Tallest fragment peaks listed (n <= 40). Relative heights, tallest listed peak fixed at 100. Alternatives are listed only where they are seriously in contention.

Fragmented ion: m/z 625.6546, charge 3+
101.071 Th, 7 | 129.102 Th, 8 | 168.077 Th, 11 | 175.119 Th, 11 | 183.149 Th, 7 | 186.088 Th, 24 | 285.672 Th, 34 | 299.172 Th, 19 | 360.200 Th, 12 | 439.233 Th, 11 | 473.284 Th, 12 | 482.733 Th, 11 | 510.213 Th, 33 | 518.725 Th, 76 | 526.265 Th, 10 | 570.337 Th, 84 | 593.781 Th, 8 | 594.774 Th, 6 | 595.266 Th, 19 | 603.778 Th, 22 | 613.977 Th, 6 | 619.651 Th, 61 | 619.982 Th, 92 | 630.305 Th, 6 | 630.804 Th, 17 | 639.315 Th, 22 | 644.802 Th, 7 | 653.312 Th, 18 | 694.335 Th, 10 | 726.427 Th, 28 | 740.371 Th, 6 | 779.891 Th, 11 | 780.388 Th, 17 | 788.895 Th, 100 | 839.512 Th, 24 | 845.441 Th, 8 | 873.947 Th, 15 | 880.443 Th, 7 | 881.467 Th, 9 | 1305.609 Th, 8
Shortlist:
1. QGIPLYNPDIGVPLGQR and a calcium ion in place of two protons (+37.947 Da), position not fixed by the fragments (high)
Protein: Methyl-coenzyme M reductase subunit alpha (mcrA, Q6LWZ5)
Location: 55-71
Organism: Methanococcus maripaludis
Explained peaks: 175.119 = y1, 360.200 = y3, 473.284 = y4, 570.337 = y5, 285.672 = y5(2+), 726.427 = y7, 839.512 = y8, 740.371 = y13(2+), 788.895 = y14(2+), 526.265 = y14(3+), 845.441 = y15(2+), 873.947 = y16(2+), 186.088 = b2, 299.172 = b3, 1305.609 = b12, 593.781 = y11-NH3(2+), 779.891 = y14-H2O(2+), 780.388 = y14-NH3(2+), 168.077 = b2-H2O, 101.071 = a1, 619.651 = p-H2O(3+), 619.982 = p-NH3(3+)

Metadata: The study covers Nitratidesulfovibrio vulgaris str. Hildenborough and Methanococcus maripaludis S2. Recorded for this sample: treatment: monoculture; material: whole cells; medium: CCMA medium, anaerobic, 37 °C; time: stationary phase. Peptides were generated by digestion with trypsin. The measurements used Orbitrap Exploris 480 as the mass spectrometer and HCD for fragmentation.